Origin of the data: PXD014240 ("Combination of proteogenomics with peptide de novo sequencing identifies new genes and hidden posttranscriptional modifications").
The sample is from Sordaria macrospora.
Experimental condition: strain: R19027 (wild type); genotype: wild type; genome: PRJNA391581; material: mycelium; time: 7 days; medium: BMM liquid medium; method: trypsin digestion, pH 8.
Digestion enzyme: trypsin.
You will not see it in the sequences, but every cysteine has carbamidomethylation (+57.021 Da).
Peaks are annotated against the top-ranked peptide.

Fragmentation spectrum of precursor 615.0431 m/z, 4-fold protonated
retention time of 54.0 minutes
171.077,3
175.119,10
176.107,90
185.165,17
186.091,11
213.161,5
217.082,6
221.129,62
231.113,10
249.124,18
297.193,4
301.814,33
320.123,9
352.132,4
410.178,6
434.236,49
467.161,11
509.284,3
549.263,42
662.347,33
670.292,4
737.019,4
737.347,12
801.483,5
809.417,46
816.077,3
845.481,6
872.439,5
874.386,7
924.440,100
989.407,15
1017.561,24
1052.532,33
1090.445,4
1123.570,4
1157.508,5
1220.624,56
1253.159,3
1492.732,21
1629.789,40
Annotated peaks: 175.119 (y1); 434.236 (y4); 549.263 (y5); 662.347 (y6); 809.417 (y7); 924.440 (y8); 1052.532 (y9); 1123.570 (y10); 1220.624 (y11); 1492.732 (y14); 1629.789 (y15); 737.019 (y20^3+); 249.124 (b2); 231.113 (b2-H2O); 221.129 (a2); 217.082 (internal TD); 297.193 (internal PAK); 320.123 (internal DGF); 352.132 (internal GFM[Oxidation]); 410.178 (internal HSGQ); 467.161 (internal DGFM[Oxidation])
Putative IDs:
- FTDGFM[Oxidation]IHSGQPAKDFIDSATR (very high)
PTMs: oxidation on M6
Calculated mass: 2456.1431 Da
Precursor error: +0.1 ppm
Cleavages seen: 12 of 21
From protein: 40S ribosomal protein S3 (SMACR_01921, A0A8S8ZF38)
Residues: 155-176
Organism: Sordaria macrospora
Observed mass: 2456.143 Da
Residues the ladder does not order: F1-T2, D3-I7, S9-Q11, S19-T21